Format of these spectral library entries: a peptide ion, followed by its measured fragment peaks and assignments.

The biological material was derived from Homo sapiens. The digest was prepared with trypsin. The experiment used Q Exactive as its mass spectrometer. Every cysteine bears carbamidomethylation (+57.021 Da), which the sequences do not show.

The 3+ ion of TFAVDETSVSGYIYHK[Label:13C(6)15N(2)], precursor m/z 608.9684
136.0759	10	imm(Y)
137.1041	2	?
137.1165	5	y1-H2O
143.1179	15	int(AV-CO)
155.1271	5	y1
156.0767	4	?
158.0962	5	?
159.1130	3	int(SV-CO)
160.0428	7	?
166.0607	2	?
171.1130	7	int(AV)
173.1289	4	?
176.0201	5	?
176.1075	8	?
177.1026	5	?
178.0533	53	?
185.0569	3	?
185.1278	2	?
187.1075	4	int(SV)
203.0195	3	?
205.0351	3	?
210.0256	20	?
212.0408	2	?
213.0869	3	?
215.1030	7	int(VD)
217.0819	7	int(DE-CO)
219.1126	4	int(FA)
221.1287	100	a2
235.1086	2	?
239.0958	3	?
240.1343	3	?
245.0763	14	int(DE)
249.1237	28	b2
262.0568	9	?
274.1756	10	y2-H2O
282.1801	4	?
285.0100	3	?
286.1399	6	int(AVD)
292.1867	22	y2
294.0292	3	?
301.1293	13	int(YH)
308.1242	4	int(SGY)
319.1422	3	?
320.1611	10	b3
328.1131	9	int(DET-H2O)
346.1251	5	int(DET)
355.0695	4	?
397.1351	4	?
398.0538	3	?
438.2319	3	y7++
455.2484	13	y3
567.3474	2	?
568.3370	6	y4
721.3272	3	?
771.4925	3	?
788.4172	9	y6
875.4532	19	y7
974.5091	5	y8
975.5281	3	?
1043.5117	3	?
1061.5536	10	y9
1104.5824	2	?
1162.5833	4	y10
1406.6754	3	y12
How sure: firm

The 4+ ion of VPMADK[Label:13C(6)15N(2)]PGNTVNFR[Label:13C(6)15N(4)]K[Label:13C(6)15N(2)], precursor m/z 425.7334
120.0726	6	?
120.0808	100	imm(F)
127.0866	6	?
129.1019	12	?
136.0758	54	?
137.1050	5	?
137.1164	65	y1-H2O
139.0864	5	?
145.0974	18	?
153.1024	41	?
155.0813	10	?
155.1269	9	y1
169.1338	8	a2
173.0919	9	?
173.1284	9	?
175.0901	7	?
176.0199	11	?
177.1019	9	?
185.1272	33	?
201.1055	32	?
201.1235	13	?
205.0971	8	?
221.1281	8	?
229.1006	13	?
234.1325	13	?
252.0979	7	?
252.1435	14	?
263.1028	6	?
269.1239	6	int(PGN)
322.1864	26	?
334.1395	15	?
339.2027	7	?
398.2390	7	?
401.2184	5	?
401.6857	7	?
415.1627	10	int(PMAD)
416.7047	6	?
418.2672	12	?
435.2693	11	?
446.2397	16	?
468.3047	9	y3
477.2715	6	y8++
485.2726	24	?
517.2817	7	y9-NH3++
525.7939	22	y9++
533.2922	14	?
564.3268	6	?
565.3220	9	y4-NH3
581.3411	8	?
582.3481	50	y4
648.3344	26	?
680.3557	19	?
681.4208	11	y5
686.3781	6	?
705.3562	47	?
752.4038	7	y13++
782.4587	7	y6
914.4794	15	?
936.4996	6	y8-NH3
953.5284	7	y8
1032.5391	5	?
1033.5685	5	?
1050.5820	40	y9
1052.5933	6	?
How sure: firm

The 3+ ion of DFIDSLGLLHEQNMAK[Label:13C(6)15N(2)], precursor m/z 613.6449
130.0651	6	?
132.0445	67	?
137.1037	7	?
137.1156	8	y1-H2O
155.1273	9	y1
164.0572	3	?
164.0707	46	?
172.0757	5	?
173.1288	6	?
175.0867	14	?
178.0534	2	?
190.0863	5	?
201.1239	6	?
203.0662	4	?
210.0256	3	?
217.0976	7	?
218.0813	4	?
225.1028	11	?
226.1644	8	y2
229.1191	7	?
233.1644	3	?
235.1080	95	a2
237.1021	32	?
251.0819	14	?
251.1503	5	?
257.1284	24	?
263.1027	20	b2
265.0977	3	?
268.1082	100	?
269.1071	16	?
282.1240	45	?
283.1055	33	?
286.1392	3	?
298.1396	10	int(IDS-H2O)
300.1344	26	?
314.1515	7	?
316.1516	5	int(IDS)
355.1624	2	?
357.2038	4	y3
371.2284	3	int(SLGL)
373.1718	9	int(DSLG)
433.2085	5	y7++
471.2470	3	y4
486.2531	4	?
574.8034	5	y10++
582.2785	3	y5-NH3
599.3077	4	y5
631.3403	2	y11++
640.2484	2	?
675.3636	3	?
728.3546	8	y6
732.8765	3	?
736.4011	2	?
789.4224	4	?
792.3962	4	?
865.4077	14	y7
960.5033	2	?
978.4974	10	y8
979.4835	5	?
1091.5514	3	?
1107.5552	3	?
1108.5508	4	?
1148.5984	6	y10
1150.5679	3	?
How sure: firm